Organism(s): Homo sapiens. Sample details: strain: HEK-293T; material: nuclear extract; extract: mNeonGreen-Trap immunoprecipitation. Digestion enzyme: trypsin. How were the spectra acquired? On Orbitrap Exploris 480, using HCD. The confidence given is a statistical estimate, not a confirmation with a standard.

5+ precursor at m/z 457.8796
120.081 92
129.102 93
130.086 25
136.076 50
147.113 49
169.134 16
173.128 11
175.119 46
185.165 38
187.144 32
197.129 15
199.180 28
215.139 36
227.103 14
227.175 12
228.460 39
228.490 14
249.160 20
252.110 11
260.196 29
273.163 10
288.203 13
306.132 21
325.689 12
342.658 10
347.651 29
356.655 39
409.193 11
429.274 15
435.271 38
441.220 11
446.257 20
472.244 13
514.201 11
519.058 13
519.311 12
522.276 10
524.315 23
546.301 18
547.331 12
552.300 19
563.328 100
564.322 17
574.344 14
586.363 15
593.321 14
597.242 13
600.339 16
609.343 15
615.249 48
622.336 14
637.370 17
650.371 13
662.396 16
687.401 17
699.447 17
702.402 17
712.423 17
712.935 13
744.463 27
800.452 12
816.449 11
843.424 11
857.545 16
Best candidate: VIHRDIKPENLLLGLKGELK (90%)
Precursor mass error: -0.6 ppm | Cleavages seen: 7 of 19 | Protein match: Aurora kinase B (AURKB, Q96GD4) | Protein positions: 196-215 | Species: Homo sapiens | Observed mass: 2284.362 Da
Peak assignments: {"y_1": 147.113, "y_2": 260.196, "y_4": 446.257, "y_5": 574.344, "y_7": 744.463, "y_8": 857.545, "y_8 2+": 429.274, "y_13 2+": 712.423, "y_1-H2O": 129.102, "y_1-NH3": 130.086, "b_10-NH3 2+": 593.321, "a_2": 185.165}